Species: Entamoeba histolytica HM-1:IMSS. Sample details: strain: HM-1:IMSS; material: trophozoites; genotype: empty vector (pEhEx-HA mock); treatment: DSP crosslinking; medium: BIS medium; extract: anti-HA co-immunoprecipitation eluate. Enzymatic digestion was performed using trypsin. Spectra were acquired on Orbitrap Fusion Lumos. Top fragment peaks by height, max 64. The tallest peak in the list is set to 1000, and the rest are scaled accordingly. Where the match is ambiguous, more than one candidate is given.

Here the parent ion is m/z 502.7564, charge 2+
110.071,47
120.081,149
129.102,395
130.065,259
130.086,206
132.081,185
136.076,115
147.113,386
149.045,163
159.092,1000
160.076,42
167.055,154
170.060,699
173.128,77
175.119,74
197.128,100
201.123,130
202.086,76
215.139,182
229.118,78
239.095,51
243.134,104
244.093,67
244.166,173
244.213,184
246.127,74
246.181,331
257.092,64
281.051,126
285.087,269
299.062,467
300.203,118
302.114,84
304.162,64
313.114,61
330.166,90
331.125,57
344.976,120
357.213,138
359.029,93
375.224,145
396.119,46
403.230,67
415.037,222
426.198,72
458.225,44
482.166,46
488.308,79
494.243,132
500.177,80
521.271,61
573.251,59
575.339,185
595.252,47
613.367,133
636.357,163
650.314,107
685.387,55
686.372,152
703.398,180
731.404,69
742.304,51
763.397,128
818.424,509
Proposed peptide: WDQSIEVK
Certainty: confident, 99%
Matched intensity: 43%
Bonds covered: 7 of 7
Protein: C2 domain containing protein (EHI_069950, C4MA60)
Residues: 50-57
Taxon: Entamoeba histolytica
Observed mass: 1003.498 Da
Peaks accounted for: y1-18 (129.10), y1-17 (130.09), y1 (147.11), Imm-W (159.09), y2 (246.18), b2 (302.11), DQS-18 internal (313.11), SIE internal (330.17), DQS internal (331.13), y3-18 (357.21), y3 (375.22), QSIE internal (458.23), y4 (488.31), p-17^2 (494.24), b4-17 (500.18), y5 (575.34), y6-18 (685.39), y6-17 (686.37), y6 (703.40), b6-17 (742.30), y7 (818.42)